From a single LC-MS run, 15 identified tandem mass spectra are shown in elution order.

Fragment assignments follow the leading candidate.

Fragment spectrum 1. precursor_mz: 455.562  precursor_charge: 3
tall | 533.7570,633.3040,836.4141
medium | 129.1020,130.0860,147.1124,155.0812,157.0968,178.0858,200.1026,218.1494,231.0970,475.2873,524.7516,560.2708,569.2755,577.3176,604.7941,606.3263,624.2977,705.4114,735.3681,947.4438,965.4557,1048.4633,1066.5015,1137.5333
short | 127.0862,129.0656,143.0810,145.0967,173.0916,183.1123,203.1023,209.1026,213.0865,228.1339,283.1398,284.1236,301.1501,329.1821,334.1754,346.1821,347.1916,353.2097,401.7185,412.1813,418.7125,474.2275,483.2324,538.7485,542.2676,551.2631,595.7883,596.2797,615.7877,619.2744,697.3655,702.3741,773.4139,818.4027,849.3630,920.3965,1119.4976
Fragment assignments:
147.1124,y(1)
218.1494,y(2)
347.1916,y(3)
475.2873,y(4)
606.3263,y(5)
735.3681,y(6)
836.4141,y(7)
418.7125,y(7)++
965.4557,y(8)
483.2324,y(8)++
1066.5015,y(9)
533.7570,y(9)++
1137.5333,y(10)
569.2755,y(10)++
604.7941,y(11)++
633.3040,y(12)++
157.0968,b(2)
228.1339,b(3)
130.0860,y(1)-NH3
329.1821,y(3)-H2O
818.4027,y(7)-H2O
947.4438,y(8)-H2O
474.2275,y(8)-H2O++
524.7516,y(9)-H2O++
560.2708,y(10)-H2O++
595.7883,y(11)-H2O++
596.2797,y(11)-NH3++
624.2977,y(12)-H2O++
129.1020,a(2)
129.0656,int GA
143.0810,int AA
145.0967,int AT-CO
155.0812,int AT-H2O
173.0916,int AT
200.1026,int GAA
203.1023,int TE-CO
213.0865,int TE-H2O
231.0970,int TE
301.1501,int GAAT
Rank 1: VGAATETEMKEAK
Estimated confidence: 99%
Modified residues: none

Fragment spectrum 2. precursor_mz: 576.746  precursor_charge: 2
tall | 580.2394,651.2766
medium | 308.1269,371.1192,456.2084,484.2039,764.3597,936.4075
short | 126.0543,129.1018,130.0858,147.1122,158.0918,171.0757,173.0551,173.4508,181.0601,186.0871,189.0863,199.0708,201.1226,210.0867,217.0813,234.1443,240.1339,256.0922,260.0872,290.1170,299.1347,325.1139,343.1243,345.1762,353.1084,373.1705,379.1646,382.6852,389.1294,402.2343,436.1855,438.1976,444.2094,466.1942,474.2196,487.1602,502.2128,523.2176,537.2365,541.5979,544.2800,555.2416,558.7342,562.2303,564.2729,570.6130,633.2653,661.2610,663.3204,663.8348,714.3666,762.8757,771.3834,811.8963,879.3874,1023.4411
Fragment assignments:
147.1122,y(1)
308.1269,y(2)
379.1646,y(3)
436.1855,y(4)
523.2176,y(5)
580.2394,y(6)
651.2766,y(7)
764.3597,y(8)
382.6852,y(8)++
879.3874,y(9)
936.4075,y(10)
1023.4411,y(11)
217.0813,b(2)
389.1294,b(4)
502.2128,b(5)
129.1018,y(1)-H2O
130.0858,y(1)-NH3
290.1170,y(2)-H2O
562.2303,y(6)-H2O
633.2653,y(7)-H2O
199.0708,b(2)-H2O
256.0922,b(3)-H2O
371.1192,b(4)-H2O
484.2039,b(5)-H2O
555.2416,b(6)-H2O
189.0863,a(2)
474.2196,a(5)
173.0551,int GD
260.0872,int SGD
373.1705,int SGDI
Rank 1: ESGDIAGSGAC[+58.0055]K
Estimated confidence: 90%
Species: [Clostridium] asparagiforme

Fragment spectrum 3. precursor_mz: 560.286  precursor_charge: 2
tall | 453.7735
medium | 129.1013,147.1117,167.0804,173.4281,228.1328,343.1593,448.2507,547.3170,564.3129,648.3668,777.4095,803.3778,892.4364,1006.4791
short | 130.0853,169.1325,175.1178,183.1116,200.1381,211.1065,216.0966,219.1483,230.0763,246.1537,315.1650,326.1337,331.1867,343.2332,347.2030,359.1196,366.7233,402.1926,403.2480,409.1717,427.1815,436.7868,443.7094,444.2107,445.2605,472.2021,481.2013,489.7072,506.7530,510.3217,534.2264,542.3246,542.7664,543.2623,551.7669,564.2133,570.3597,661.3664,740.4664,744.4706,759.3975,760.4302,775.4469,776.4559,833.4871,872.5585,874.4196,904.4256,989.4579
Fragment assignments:
175.1178,y(1)
246.1537,y(2)
347.2030,y(3)
448.2507,y(4)
547.3170,y(5)
648.3668,y(6)
777.4095,y(7)
892.4364,y(8)
1006.4791,y(9)
228.1328,b(2)
343.1593,b(3)
472.2021,b(4)
874.4196,b(8)
759.3975,y(7)-H2O
989.4579,y(9)-NH3
211.1065,b(2)-NH3
326.1337,b(3)-NH3
200.1381,a(2)
315.1650,a(3)
444.2107,a(4)
551.7669,precursor-NH3++
359.1196,int NDE
Rank 1: INDETVTTAR
Estimated confidence: 99%
Modified residues: none

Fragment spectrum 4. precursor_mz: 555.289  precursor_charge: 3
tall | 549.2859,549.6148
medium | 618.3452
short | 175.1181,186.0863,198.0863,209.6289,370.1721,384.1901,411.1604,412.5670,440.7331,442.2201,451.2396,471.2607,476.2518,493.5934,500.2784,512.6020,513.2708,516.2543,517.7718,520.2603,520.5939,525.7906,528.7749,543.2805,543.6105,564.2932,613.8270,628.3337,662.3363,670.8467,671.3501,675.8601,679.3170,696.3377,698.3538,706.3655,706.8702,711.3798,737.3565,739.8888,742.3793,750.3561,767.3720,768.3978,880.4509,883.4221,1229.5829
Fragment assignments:
175.1181,y(1)
209.6289,y(3)++
696.3377,y(5)
767.3720,y(6)
384.1901,y(6)++
880.4509,y(7)
440.7331,y(7)++
476.2518,y(8)++
525.7906,y(9)++
618.3452,y(11)++
675.8601,y(12)++
711.3798,y(13)++
739.8888,y(14)++
493.5934,y(14)+++
768.3978,y(15)++
512.6020,y(15)+++
186.0863,b(2)
516.2543,y(4)-NH3
679.3170,y(5)-NH3
750.3561,y(6)-NH3
411.1604,b(5)-H2O
1229.5829,b(13)-NH3
549.2859,precursor-H2O+++
549.6148,precursor-NH3+++
Rank 1: QGGADKGVAIAYDSRR
Estimated confidence: 99%
Modified residues: none; Species: [Clostridium] asparagiforme

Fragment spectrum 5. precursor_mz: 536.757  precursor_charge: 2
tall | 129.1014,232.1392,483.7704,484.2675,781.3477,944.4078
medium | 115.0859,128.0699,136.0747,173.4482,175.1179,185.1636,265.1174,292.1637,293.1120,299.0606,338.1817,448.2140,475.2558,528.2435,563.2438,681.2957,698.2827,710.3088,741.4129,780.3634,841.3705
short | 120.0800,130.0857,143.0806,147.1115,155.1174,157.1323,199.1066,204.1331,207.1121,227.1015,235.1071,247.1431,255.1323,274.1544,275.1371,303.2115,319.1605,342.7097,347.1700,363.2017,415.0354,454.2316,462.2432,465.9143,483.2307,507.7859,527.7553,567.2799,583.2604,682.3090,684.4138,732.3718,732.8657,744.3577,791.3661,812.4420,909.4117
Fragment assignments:
175.1179,y(1)
232.1392,y(2)
347.1700,y(3)
448.2140,y(4)
563.2438,y(5)
710.3088,y(6)
781.3477,y(7)
944.4078,y(8)
292.1637,b(2)
363.2017,b(3)
841.3705,b(7)
274.1544,b(2)-H2O
275.1371,b(2)-NH3
527.7553,precursor-H2O++
528.2435,precursor-NH3++
120.0800,imm F
136.0747,imm Y
Rank 1: KYAFDTDGR
Estimated confidence: 99%
Modified residues: none

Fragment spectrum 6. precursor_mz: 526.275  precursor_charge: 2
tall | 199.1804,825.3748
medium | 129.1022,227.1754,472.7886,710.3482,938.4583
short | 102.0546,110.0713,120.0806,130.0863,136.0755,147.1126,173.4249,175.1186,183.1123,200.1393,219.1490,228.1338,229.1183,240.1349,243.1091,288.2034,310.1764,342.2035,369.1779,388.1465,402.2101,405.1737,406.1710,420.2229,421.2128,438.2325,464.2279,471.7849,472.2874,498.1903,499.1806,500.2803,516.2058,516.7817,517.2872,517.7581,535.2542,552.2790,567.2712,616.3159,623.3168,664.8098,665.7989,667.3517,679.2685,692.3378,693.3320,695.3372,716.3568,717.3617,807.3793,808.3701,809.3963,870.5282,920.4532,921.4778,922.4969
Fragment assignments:
147.1126,y(1)
310.1764,y(2)
438.2325,y(3)
552.2790,y(4)
623.3168,y(5)
710.3482,y(6)
825.3748,y(7)
938.4583,y(8)
227.1754,b(2)
342.2035,b(3)
129.1022,y(1)-H2O
130.0863,y(1)-NH3
420.2229,y(3)-H2O
421.2128,y(3)-NH3
535.2542,y(4)-NH3
692.3378,y(6)-H2O
920.4532,y(8)-H2O
199.1804,a(2)
517.7581,precursor-NH3++
229.1183,int LD
243.1091,int NQ
388.1465,int DSAN
406.1710,int NQY
136.0755,imm Y
Rank 1: ILDSANQYK
Estimated confidence: 99%
Modified residues: none; Species: Enterocloster citroniae

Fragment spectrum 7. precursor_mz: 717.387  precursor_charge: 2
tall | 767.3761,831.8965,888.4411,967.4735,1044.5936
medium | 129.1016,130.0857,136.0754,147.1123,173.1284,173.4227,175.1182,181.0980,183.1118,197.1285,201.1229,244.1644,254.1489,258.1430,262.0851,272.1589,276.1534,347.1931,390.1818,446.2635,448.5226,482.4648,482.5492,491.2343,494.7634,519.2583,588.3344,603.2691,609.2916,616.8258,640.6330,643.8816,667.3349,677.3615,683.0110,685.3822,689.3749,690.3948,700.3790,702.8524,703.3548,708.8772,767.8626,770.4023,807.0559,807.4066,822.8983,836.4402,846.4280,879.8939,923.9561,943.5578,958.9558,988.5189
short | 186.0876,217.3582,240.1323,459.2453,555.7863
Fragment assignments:
147.1123,y(1)
276.1534,y(2)
347.1931,y(3)
446.2635,y(4)
588.3344,y(6)
943.5578,y(9)
1044.5936,y(10)
643.8816,y(12)++
262.0851,b(2)
390.1818,b(3)
491.2343,b(4)
846.4280,b(7)
459.2453,b(8)++
988.5189,b(9)
494.7634,b(9)++
129.1016,y(1)-H2O
130.0857,y(1)-NH3
258.1430,y(2)-H2O
708.8772,precursor-NH3++
Rank 1: M[+15.9949]NKTELIAAVAEK
Estimated confidence: 99%
Modified residues: oxidation on M1

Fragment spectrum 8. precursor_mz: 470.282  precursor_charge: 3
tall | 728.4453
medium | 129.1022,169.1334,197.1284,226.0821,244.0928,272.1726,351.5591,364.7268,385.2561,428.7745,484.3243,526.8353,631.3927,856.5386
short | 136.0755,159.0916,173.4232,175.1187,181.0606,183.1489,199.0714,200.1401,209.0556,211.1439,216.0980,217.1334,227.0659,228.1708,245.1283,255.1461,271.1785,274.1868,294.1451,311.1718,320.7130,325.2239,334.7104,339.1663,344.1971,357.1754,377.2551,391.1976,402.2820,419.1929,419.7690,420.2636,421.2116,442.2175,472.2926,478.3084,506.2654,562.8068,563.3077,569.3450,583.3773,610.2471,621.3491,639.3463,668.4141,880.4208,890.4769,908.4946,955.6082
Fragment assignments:
175.1187,y(1)
272.1726,y(2)
385.2561,y(3)
484.3243,y(4)
631.3927,y(5)
728.4453,y(6)
364.7268,y(6)++
856.5386,y(7)
428.7745,y(7)++
955.6082,y(8)
478.3084,y(8)++
526.8353,y(9)++
351.5591,y(9)+++
583.3773,y(10)++
244.0928,b(2)
357.1754,b(3)
255.1461,y(2)-NH3
420.2636,y(7)-NH3++
226.0821,b(2)-H2O
227.0659,b(2)-NH3
339.1663,b(3)-H2O
908.4946,b(8)-NH3
216.0980,a(2)
169.1334,int PV-CO
183.1489,int LP-CO
197.1284,int PV
211.1439,int LP
217.1334,int PF-CO
228.1708,int VK
245.1283,int PF
325.2239,int PVK
344.1971,int PFV
472.2926,int VKPF
569.3450,int PVKPF
668.4141,int PVKPFV
Rank 1: ENLPVKPFVLPR
Estimated confidence: 99%
Modified residues: none

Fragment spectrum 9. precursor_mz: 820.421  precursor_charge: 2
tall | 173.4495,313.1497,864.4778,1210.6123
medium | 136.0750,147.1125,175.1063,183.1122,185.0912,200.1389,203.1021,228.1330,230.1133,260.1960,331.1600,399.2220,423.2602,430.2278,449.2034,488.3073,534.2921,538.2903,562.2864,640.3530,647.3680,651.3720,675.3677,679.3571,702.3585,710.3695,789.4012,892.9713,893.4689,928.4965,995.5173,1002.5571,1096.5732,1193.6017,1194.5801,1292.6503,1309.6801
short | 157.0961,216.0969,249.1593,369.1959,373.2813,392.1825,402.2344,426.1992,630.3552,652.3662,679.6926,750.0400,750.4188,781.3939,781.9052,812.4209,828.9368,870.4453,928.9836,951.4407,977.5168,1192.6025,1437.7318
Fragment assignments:
147.1125,y(1)
260.1960,y(2)
373.2813,y(3)
488.3073,y(4)
651.3720,y(5)
864.4778,y(7)
995.5173,y(8)
1096.5732,y(9)
1210.6123,y(10)
1309.6801,y(11)
1437.7318,y(12)
203.1021,b(2)
331.1600,b(3)
430.2278,b(4)
977.5168,y(8)-H2O
1192.6025,y(10)-H2O
1292.6503,y(11)-NH3
710.3695,y(12)-H2O++
185.0912,b(2)-H2O
313.1497,b(3)-H2O
175.1063,a(2)
402.2344,a(4)
200.1389,int QV-CO
216.0969,int NT
228.1330,int QV
230.1133,int TQ
392.1825,int YDI
136.0750,imm Y
Rank 1: TTQVNTMNVYDILK
Estimated confidence: 99%
Modified residues: none; Species: [Clostridium] asparagiforme

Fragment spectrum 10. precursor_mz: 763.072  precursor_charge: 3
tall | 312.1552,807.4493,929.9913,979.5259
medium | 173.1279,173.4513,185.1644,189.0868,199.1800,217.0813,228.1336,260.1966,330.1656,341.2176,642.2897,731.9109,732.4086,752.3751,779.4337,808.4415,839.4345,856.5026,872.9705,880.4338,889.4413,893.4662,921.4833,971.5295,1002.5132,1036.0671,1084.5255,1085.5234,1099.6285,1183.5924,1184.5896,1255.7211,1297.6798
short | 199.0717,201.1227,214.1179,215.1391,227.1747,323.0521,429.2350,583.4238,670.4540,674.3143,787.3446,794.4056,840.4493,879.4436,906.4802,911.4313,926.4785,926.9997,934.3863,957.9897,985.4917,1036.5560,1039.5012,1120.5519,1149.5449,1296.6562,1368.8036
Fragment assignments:
260.1966,y(2)
583.4238,y(5)
670.4540,y(6)
856.5026,y(8)
971.5295,y(9)
1099.6285,y(10)
1255.7211,y(12)
1368.8036,y(13)
807.4493,y(16)++
872.9705,y(17)++
929.9913,y(18)++
979.5259,y(19)++
1036.0671,y(20)++
217.0813,b(2)
330.1656,b(3)
429.2350,b(4)
674.3143,b(6)
921.4833,y(18)-NH3++
199.0717,b(2)-H2O
312.1552,b(3)-H2O
189.0868,a(2)
199.1800,int LI-CO
214.1179,int VN
215.1391,int TI
227.1747,int LI
Rank 1: DTIVNMGGMIGVKDGESPLILK
Estimated confidence: 99%
Modified residues: none; Species: Enterocloster citroniae

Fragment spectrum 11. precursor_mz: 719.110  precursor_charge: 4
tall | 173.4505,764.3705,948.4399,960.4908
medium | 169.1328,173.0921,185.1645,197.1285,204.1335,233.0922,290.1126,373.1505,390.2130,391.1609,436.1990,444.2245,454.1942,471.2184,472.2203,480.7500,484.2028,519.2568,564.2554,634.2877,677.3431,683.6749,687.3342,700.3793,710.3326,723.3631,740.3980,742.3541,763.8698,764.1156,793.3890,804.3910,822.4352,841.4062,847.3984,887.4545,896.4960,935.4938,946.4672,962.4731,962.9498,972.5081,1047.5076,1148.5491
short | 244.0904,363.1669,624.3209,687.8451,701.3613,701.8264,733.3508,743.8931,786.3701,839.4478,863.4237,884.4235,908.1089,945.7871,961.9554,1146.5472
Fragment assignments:
436.1990,y(3)
564.2554,y(4)
677.3431,y(5)
764.3705,y(6)
863.4237,y(7)
960.4908,y(8)
480.7500,y(8)++
471.2184,b(5)
740.3980,b(8)
839.4478,b(9)
896.4960,y(8)-CH4SO
786.3701,y(15)-NH3++
454.1942,b(5)-NH3
723.3631,b(8)-NH3
822.4352,b(9)-NH3
Rank 1: GAENVGLVVMTITNNSAGGQPVSLQNM[+15.9949]R
Estimated confidence: 90%
Modified residues: oxidation on M27; Species: Enterocloster citroniae

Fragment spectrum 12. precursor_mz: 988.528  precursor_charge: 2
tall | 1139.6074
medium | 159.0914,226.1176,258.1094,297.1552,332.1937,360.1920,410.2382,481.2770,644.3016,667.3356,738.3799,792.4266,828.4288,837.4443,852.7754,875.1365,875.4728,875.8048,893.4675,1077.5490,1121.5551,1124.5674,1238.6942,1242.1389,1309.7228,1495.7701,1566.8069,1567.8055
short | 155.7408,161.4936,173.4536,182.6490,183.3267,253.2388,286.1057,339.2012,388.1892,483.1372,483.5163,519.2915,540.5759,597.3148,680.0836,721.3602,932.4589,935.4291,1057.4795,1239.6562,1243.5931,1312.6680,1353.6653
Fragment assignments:
597.3148,y(5)
1139.6074,y(10)
1238.6942,y(11)
1309.7228,y(12)
1495.7701,y(14)
1566.8069,y(15)
297.1552,b(3)
410.2382,b(4)
481.2770,b(5)
667.3356,b(7)
738.3799,b(8)
837.4443,b(9)
721.3602,b(8)-NH3
258.1094,int AGE
339.2012,int PQI
1567.8055,y(15) 13C
Rank 1: APQIAGEAVPGQFLSLYSK
Estimated confidence: 90%
Modified residues: none; Species: Enterocloster citroniae

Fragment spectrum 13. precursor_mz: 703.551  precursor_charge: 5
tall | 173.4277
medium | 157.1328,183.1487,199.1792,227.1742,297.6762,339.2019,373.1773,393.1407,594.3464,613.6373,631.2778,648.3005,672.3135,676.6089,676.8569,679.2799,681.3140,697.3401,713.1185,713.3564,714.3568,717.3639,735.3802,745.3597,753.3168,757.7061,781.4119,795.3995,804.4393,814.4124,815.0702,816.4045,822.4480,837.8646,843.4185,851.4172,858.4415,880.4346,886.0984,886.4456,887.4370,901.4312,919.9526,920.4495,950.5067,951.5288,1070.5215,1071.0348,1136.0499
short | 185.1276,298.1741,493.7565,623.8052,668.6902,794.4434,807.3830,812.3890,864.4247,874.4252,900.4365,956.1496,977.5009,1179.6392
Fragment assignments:
594.3464,y(5)
297.6762,y(5)++
822.4480,y(7)
851.4172,y(15)++
919.9526,y(16)++
613.6373,y(16)+++
1070.5215,y(19)++
1136.0499,y(20)++
757.7061,y(20)+++
795.3995,y(21)+++
814.4124,y(22)+++
843.4185,y(23)+++
886.0984,y(24)+++
956.1496,y(26)+++
185.1276,b(2)
648.3005,b(6)
745.3597,b(7)
858.4415,b(8)
804.4393,y(7)-H2O
807.3830,y(14)-NH3++
631.2778,b(6)-NH3
157.1328,a(2)
339.2019,int PIQ
393.1407,int NDY
920.4495,y(16)++ 13C
Rank 1: ALNDYAPIQSGIMSTIHAYTGDQMILDGPHRK
Estimated confidence: 90%
Modified residues: none

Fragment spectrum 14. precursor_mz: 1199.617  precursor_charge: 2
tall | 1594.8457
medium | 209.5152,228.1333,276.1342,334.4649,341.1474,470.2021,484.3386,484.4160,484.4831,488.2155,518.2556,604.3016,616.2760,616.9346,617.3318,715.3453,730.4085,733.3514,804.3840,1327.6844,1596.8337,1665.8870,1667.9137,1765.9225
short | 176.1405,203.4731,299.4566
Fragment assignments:
518.2556,y(5)
617.3318,y(6)
730.4085,y(7)
1327.6844,y(12)
1594.8457,y(15)
1665.8870,y(16)
733.3514,b(7)
804.3840,b(8)
341.1474,b(4)-H2O
488.2155,b(5)-H2O
616.2760,b(6)-H2O
715.3453,b(7)-H2O
228.1333,int QV
276.1342,int FQ
Rank 1: EAGTFQVAPVAGTYYILVNAEGK
Estimated confidence: 90%
Modified residues: none; Species: [Clostridium] asparagiforme

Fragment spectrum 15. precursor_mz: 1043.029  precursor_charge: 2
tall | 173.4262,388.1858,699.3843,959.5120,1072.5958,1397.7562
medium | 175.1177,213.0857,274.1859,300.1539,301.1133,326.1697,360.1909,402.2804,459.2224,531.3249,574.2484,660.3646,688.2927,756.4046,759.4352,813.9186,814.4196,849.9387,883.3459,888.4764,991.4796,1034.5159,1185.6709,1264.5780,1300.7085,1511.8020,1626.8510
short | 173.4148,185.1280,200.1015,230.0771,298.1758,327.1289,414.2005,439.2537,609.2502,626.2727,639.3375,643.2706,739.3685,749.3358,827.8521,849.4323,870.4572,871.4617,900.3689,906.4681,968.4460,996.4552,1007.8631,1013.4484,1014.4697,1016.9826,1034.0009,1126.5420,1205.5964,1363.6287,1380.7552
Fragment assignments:
175.1177,y(1)
274.1859,y(2)
402.2804,y(3)
531.3249,y(4)
660.3646,y(5)
759.4352,y(6)
888.4764,y(7)
959.5120,y(8)
1072.5958,y(9)
1185.6709,y(10)
1300.7085,y(11)
1397.7562,y(12)
699.3843,y(12)++
1511.8020,y(13)
756.4046,y(13)++
813.9186,y(14)++
849.4323,y(15)++
388.1858,b(3)
459.2224,b(4)
574.2484,b(5)
688.2927,b(6)
900.3689,b(8)
1013.4484,b(9)
1126.5420,b(10)
870.4572,y(7)-H2O
883.3459,b(8)-NH3
360.1909,a(3)
1034.5159,precursor-NH3++
185.1280,int LA
213.0857,int PD
230.0771,int DN
300.1539,int LAD
301.1133,int ADN
326.1697,int PDI
327.1289,int DNP
414.2005,int LADN
439.2537,int PDIL
639.3375,int PDILAE
814.4196,y(14)++ 13C
849.9387,y(15)++ 13C
871.4617,y(7)-H2O 13C
Rank 1: [-17.0265]-QYLADNPDILAEVEEKVR
Estimated confidence: 99%
Modified residues: cyclisation to pyroglutamate on the N-terminus; Species: [Clostridium] asparagiforme

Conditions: Anaerobic cultures treated 4 h with 50 µM urolithin M6 or DMSO; cells pelleted, PBS-washed, sonicated in Tris/NaCl lysis buffer with protease inhibitors; soluble proteins analysed by untargeted LC-MS/MS on an Orbitrap Fusion. The sample: material: cell lysate; treatment: vehicle (DMSO); time: 4 h. The proteins were cleaved with trypsin. Note that the instrument was Orbitrap Fusion.